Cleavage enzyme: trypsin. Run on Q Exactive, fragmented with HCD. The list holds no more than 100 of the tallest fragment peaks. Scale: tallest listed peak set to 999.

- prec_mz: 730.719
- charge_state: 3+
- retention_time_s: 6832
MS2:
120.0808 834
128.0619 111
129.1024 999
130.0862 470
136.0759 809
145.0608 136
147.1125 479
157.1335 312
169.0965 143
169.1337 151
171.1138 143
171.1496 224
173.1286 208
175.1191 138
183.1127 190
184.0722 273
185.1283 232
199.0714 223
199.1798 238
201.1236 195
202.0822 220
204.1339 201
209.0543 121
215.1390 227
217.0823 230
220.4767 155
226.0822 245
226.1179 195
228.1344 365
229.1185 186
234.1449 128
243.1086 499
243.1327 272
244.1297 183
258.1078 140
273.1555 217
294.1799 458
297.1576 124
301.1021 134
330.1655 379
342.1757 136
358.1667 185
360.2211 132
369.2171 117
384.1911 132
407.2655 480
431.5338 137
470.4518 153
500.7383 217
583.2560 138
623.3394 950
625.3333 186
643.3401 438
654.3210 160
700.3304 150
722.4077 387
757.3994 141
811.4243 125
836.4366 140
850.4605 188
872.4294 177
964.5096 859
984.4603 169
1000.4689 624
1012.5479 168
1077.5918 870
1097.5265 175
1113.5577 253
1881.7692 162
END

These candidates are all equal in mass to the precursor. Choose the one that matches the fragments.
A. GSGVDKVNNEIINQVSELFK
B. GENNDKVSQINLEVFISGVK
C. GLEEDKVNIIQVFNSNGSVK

A (GSGVDKVNNEIINQVSELFK).

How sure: 0.99
Labelled peaks: 129.1024 [y_1-18], 623.3394 [y_5], 1077.5918 [y_9], 964.5096 [y_8], 120.0808 [Imm-F], 1000.4689 [b_10], 243.1086 [int. NQ], 407.2655 [y_3], 147.1125 [y_1], 130.0862 [y_1-17], 294.1799 [y_2], 643.3401 [b_7], 722.4077 [y_6], 330.1655 [int. SEL], 228.1344 [int. IN], 184.0722 [b_3-18], 243.1327 [int. EI], 1113.5577 [b_11], 217.0823 [int. SE], 215.1390 [int. EI-28], 199.0714 [int. SE-18], 202.0822 [b_3], 500.7383 [b_10(2+)], 204.1339 [y_3(2+)], 850.4605 [y_7], 625.3333 [b_7-18], 244.1297 [int. DK], 342.1757 [int. NQV], 145.0608 [b_2]